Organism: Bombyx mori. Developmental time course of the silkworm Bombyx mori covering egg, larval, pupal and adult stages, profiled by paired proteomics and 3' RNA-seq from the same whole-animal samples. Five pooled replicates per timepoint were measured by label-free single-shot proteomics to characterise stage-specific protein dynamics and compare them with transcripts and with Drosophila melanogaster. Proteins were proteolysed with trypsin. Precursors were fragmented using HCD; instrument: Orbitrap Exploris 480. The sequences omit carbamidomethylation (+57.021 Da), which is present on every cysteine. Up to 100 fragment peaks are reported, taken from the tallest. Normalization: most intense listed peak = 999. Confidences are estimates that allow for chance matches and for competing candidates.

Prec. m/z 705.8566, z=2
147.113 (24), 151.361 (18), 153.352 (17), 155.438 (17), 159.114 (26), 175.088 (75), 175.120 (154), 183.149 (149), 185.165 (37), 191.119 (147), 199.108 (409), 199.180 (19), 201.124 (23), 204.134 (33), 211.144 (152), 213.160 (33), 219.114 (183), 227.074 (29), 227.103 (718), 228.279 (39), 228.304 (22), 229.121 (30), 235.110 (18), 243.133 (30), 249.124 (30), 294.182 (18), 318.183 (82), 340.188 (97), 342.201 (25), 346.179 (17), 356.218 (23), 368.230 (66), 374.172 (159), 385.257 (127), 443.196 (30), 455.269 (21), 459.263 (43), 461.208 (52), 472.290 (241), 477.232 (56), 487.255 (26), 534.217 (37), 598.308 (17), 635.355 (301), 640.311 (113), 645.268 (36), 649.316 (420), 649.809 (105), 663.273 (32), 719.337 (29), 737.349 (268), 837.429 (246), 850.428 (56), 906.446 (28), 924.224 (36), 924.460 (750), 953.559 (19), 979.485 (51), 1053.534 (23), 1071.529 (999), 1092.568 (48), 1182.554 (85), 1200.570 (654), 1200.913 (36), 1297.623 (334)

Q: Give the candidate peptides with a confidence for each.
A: IPEFSW(ox)YSPLR
P(correct): 0.90

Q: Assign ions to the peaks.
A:
175.120 → y(1)
183.149 → a(2)
199.108 → int(PE-CO)
211.144 → b(2)
227.103 → int(PE)
235.110 → int(FS)
318.183 → y(5)(2+)
340.188 → b(3)
368.230 → y(3)-NH3
374.172 → int(PEF)
385.257 → y(3)
459.263 → a(4)
461.208 → int(PEFS)
472.290 → y(4)
487.255 → b(4)
635.355 → y(5)
640.311 → y(10)-H2O(2+)
649.316 → y(10)(2+)
837.429 → y(6)
906.446 → y(7)-H2O
924.460 → y(7)
1071.529 → y(8)
1182.554 → y(9)-H2O
1200.570 → y(9)
1297.623 → y(10)